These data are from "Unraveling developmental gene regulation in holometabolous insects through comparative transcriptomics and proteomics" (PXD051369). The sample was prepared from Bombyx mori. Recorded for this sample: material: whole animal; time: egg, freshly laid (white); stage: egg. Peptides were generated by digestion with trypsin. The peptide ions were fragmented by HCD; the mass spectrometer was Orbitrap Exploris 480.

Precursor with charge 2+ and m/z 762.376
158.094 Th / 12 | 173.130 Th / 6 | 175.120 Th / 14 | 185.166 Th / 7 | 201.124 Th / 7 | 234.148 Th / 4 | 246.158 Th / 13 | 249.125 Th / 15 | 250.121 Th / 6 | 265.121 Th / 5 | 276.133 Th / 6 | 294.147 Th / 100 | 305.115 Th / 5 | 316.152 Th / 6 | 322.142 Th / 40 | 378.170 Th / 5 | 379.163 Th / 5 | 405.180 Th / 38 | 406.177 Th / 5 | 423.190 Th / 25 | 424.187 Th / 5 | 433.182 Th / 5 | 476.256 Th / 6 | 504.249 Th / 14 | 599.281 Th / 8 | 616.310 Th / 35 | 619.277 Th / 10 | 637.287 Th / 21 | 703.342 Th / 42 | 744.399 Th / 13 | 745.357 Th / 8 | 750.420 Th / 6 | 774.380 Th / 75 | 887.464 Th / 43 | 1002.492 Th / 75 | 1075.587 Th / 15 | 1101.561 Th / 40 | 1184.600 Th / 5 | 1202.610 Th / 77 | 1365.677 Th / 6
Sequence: [+57.0215]-TYTVDIASPSGEAR (moderate)
Precursor neutral mass: 1522.737 Da
Peak assignments: 175.120 is y1, 246.158 is y2, 616.310 is y6, 703.342 is y7, 774.380 is y8, 887.464 is y9, 1002.492 is y10, 1101.561 is y11, 1202.610 is y12, 1365.677 is y13, 322.142 is b2, 423.190 is b3, 637.287 is b5, 158.094 is y1-NH3, 599.281 is y6-NH3, 1184.600 is y12-H2O, 405.180 is b3-H2O, 504.249 is b4-H2O, 619.277 is b5-H2O, 294.147 is a2, 173.130 is int TV-CO, 201.124 is int TV, 265.121 is int YT, 316.152 is int TVD